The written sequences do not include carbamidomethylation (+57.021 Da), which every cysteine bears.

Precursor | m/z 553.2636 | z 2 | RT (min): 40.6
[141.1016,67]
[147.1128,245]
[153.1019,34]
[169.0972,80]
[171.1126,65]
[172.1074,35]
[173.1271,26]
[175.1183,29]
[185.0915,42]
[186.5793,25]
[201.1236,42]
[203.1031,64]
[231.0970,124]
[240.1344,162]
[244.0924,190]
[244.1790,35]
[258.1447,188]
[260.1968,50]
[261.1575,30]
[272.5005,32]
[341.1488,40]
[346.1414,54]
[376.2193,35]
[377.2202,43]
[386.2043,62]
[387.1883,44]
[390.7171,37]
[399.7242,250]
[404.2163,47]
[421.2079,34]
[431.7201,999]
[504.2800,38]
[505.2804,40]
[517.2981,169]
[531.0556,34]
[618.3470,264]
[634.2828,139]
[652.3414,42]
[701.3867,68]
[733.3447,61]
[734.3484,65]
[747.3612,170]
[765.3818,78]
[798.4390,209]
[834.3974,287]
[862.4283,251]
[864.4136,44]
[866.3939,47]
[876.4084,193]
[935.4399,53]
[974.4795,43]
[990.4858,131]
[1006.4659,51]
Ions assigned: 147.1128 -> y1, 244.0924 -> b3, 258.1447 -> y2-H2O, 341.1488 -> b4, 346.1414 -> PM[Oxidation]T internal, 386.2043 -> y3-H2O, 387.1883 -> y3-NH3, 399.7242 -> y7-CH4SO²⁺, 404.2163 -> y3, 431.7201 -> y7²⁺, 517.2981 -> y4, 618.3470 -> y5, 701.3867 -> y6-CH4SO, 747.3612 -> y6-H2O, 765.3818 -> y6, 798.4390 -> y7-CH4SO, 862.4283 -> y7
Putative peptide: AGDPM[Oxidation]TLQEK [near certain, 99%]
Monoisotopic mass: 1104.5121 Da
Error: +0.5 ppm
Protein: Metallopeptidase (Bd3547, Q6MHJ4)
Order taken from the database: A1-D3, Q8-E9
Probably co-isolated: LGVTNDQTQK (2+, m/z 552.29): 171.1126 -> b2, 376.2193 -> y3, 504.2800 -> y4, 733.3447 -> y6, 834.3974 -> y7, 990.4858 -> y9

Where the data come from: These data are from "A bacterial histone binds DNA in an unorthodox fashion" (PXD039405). The sample: organism: Bdellovibrio bacteriovorus; material: cells; extract: whole cell extract; method: Q Exactive, HCD, 120 min gradient. Cleaved with trypsin. Fragmentation mode: HCD.